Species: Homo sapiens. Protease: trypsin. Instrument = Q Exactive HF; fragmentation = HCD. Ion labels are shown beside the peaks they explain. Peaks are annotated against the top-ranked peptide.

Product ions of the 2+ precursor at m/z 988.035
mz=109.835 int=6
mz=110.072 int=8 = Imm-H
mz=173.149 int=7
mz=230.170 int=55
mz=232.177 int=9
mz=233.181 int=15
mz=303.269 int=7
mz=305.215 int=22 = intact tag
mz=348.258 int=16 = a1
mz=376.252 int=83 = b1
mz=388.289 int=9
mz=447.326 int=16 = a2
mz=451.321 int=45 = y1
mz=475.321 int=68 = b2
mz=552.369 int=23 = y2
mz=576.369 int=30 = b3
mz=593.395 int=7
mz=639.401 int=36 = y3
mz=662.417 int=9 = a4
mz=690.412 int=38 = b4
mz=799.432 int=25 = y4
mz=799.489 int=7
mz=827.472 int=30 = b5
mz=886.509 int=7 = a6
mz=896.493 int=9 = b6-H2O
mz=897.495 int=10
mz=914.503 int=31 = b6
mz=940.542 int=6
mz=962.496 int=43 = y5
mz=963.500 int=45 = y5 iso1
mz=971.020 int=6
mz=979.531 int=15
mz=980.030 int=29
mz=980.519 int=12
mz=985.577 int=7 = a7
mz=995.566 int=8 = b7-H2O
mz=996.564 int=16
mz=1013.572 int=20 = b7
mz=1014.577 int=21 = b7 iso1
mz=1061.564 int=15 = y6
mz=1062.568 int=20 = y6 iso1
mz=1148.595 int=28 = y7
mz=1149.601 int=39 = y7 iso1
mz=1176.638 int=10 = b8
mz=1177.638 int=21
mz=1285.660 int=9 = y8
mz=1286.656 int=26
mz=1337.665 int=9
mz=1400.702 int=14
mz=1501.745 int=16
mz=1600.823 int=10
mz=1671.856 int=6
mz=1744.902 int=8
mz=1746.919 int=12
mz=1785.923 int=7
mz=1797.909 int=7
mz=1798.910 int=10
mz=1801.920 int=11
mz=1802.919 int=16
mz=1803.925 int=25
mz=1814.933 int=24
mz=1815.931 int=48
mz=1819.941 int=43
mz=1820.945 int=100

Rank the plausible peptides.
(tmtpro)-AVTNHSVYC(cam)STK(tmtpro)
Reliability: 0.99

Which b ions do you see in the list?
b1, b2, b3, b4, b5, b6, b7 and b8.